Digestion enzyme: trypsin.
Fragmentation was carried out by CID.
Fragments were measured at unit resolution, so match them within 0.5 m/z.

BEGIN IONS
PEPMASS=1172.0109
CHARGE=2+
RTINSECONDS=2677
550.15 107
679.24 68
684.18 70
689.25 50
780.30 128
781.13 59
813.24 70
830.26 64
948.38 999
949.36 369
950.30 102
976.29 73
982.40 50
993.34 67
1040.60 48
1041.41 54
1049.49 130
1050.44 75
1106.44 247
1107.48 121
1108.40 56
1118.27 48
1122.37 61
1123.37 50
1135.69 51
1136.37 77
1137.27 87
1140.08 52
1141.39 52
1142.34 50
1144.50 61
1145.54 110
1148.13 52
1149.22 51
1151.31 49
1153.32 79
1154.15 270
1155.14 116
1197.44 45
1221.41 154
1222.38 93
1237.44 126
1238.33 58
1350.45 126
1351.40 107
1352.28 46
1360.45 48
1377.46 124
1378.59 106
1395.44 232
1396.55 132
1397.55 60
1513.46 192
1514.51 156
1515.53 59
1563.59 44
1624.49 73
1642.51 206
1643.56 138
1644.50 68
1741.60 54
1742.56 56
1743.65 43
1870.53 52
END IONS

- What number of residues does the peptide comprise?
  Number of residues: 22.

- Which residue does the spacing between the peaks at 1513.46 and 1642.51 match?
  They sit 129.05 apart, and that matches glutamate (E) (residue mass 129.04).

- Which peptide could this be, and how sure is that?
  MLNDGAVEYEDGTPATESQMGK
Confidence in the match: 99%

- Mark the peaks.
    550.15 y5
  679.24 y6
  780.30 y7
  948.38 y9
  1049.49 y10
  1106.44 y11
  1221.41 y12
  1350.45 y13
  1513.46 y14
  1642.51 y15
  1741.60 y16
  830.26 b8
  993.34 b9
  1122.37 b10
  1237.44 b11
  1395.44 b13
  1563.59 b15
  1624.49 y15-H2O
  684.18 b7-NH3
  813.24 b8-NH3
  976.29 b9-NH3
  1377.46 b13-H2O
  781.13 y7 M+1
  949.36 y9 M+1
  1050.44 y10 M+1
  1107.48 y11 M+1
  1123.37 b10 M+1
  1222.38 y12 M+1
  1238.33 b11 M+1
  1351.40 y13 M+1
  1378.59 b13-H2O M+1
  1396.55 b13 M+1
  1514.51 y14 M+1
  1643.56 y15 M+1
  1742.56 y16 M+1

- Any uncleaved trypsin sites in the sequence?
  Zero missed sites.

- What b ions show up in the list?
  b8, b9, b10, b11, b13 and b15.